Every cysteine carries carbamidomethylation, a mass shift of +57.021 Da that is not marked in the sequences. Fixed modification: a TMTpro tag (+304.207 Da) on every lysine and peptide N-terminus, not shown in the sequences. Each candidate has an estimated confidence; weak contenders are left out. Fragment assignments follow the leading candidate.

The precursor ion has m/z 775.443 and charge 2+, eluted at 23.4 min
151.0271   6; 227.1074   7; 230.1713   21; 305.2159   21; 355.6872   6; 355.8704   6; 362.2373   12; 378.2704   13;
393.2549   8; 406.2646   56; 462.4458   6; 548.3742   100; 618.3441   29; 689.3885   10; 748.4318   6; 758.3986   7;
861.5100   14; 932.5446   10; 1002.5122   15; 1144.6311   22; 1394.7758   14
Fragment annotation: 305.2159 = cleaved tag, 378.2704 = a1, 406.2646 = b1, 548.3742 = y2, 618.3441 = b3, 689.3885 = b4, 758.3986 = b5-18, 861.5100 = y5, 932.5446 = y6, 1002.5122 = b7, 1144.6311 = y8
Rank 1: TPDASPEPK, 0.99
Calculated monoisotopic mass: 1548.8645 Da
Explained intensity: 76%
Bonds covered: 4 of 8
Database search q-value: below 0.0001
Protein's organism: Mus musculus
Observed mass: 1548.871 Da

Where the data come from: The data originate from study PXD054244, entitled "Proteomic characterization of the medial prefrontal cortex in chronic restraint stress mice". The sample was taken from Mus musculus. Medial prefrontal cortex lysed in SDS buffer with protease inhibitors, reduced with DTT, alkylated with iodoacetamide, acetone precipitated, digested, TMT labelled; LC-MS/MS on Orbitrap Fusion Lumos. The sample: material: medial prefrontal cortex. Proteins were proteolysed with trypsin. The instrument used was Orbitrap Fusion Lumos.